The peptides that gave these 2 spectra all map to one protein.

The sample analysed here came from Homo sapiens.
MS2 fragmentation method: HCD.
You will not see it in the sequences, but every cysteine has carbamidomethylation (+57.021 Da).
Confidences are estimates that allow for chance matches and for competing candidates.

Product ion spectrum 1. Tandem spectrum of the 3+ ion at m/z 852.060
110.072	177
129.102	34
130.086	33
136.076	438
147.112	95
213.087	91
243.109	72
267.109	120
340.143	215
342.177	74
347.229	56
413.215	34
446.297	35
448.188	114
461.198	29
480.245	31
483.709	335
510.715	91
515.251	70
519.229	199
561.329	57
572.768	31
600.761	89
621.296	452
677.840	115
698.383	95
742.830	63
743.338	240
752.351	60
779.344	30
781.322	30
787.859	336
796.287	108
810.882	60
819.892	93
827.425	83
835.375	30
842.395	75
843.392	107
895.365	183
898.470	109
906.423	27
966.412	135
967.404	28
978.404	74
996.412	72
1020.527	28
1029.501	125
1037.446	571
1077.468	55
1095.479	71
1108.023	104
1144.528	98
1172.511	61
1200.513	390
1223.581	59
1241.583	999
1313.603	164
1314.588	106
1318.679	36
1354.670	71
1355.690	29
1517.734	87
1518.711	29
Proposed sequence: MAHPSQENAAYLPDMAEHDVTVK [very high, 99%]
Peak labels: 147.112 -> y(1) +K; 347.229 -> y(3) +TV; 446.297 -> y(4) +V; 561.329 -> y(5) +D; 698.383 -> y(6) +H; 827.425 -> y(7) +E; 898.470 -> y(8) +A; 1029.501 -> y(9) +M; 515.251 -> y(9)^2; 1144.528 -> y(10) +D; 572.768 -> y(10)^2; 1241.583 -> y(11) +P; 621.296 -> y(11)^2; 1354.670 -> y(12) +L; 677.840 -> y(12)^2; 1517.734 -> y(13) +Y; 1108.023 -> y(20)^2; 340.143 -> b(3) +MAH; 781.322 -> b(7); 895.365 -> b(8) +N; 448.188 -> b(8)^2; 966.412 -> b(9) +A; 483.709 -> b(9)^2; 1037.446 -> b(10) +A; 519.229 -> b(10)^2; 1200.513 -> b(11) +Y; 600.761 -> b(11)^2; 1313.603 -> b(12) +L; 129.102 -> y(1)-H2O; 130.086 -> y(1)-NH3; 1223.581 -> y(11)-H2O; 510.715 -> b(10)-NH3^2; 1095.479 -> b(20)-H2O^2; 1172.511 -> a(11); 213.087 -> int PD; 267.109 -> int EH; 110.072 -> immonium H; 136.076 -> immonium Y

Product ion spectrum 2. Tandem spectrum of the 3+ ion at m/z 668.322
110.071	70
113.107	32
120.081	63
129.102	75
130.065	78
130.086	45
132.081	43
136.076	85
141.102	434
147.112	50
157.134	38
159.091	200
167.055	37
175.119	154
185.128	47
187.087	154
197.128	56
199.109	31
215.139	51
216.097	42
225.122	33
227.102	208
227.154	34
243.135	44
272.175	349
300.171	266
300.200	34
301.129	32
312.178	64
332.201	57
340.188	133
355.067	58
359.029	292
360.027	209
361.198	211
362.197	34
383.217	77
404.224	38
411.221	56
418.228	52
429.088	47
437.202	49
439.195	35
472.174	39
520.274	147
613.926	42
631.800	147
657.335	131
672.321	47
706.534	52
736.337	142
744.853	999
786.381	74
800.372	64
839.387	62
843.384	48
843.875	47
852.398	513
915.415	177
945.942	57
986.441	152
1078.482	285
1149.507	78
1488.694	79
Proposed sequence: IWSQPELAYEEHHAHR [very high, 99%]
Peak labels: 175.119 -> y(1) +R; 312.178 -> y(2) +H; 383.217 -> y(3) +A; 520.274 -> y(4) +H; 657.335 -> y(5) +H; 786.381 -> y(6) +E; 915.415 -> y(7) +E; 1078.482 -> y(8) +Y; 1149.507 -> y(9) +A; 631.800 -> y(10)^2 +L; 1488.694 -> y(12) +PE; 744.853 -> y(12)^2; 852.398 -> y(14)^2 +SQ; 300.171 -> b(2) +IW; 736.337 -> y(12)-NH3^2; 800.372 -> y(13)-NH3^2; 843.384 -> y(14)-H2O^2; 843.875 -> y(14)-NH3^2; 272.175 -> a(2); 157.134 -> int LA-CO; 185.128 -> int LA; 199.109 -> int PE-CO; 215.139 -> int EL-CO; 216.097 -> int SQ; 225.122 -> int EL-H2O; 227.102 -> int PE; 243.135 -> int EL; 340.188 -> int PEL; 411.221 -> int PELA; 110.071 -> immonium H; 136.076 -> immonium Y; 159.091 -> immonium W

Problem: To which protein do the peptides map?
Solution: Xaa-Arg dipeptidase (PM20D2, Q8IYS1).

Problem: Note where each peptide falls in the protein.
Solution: IWSQPELAYEEHHAHR (45-60), MAHPSQENAAYLPDMAEHDVTVK (187-209).

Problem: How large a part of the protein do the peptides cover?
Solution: Of 436 residues, they cover 39 (9%).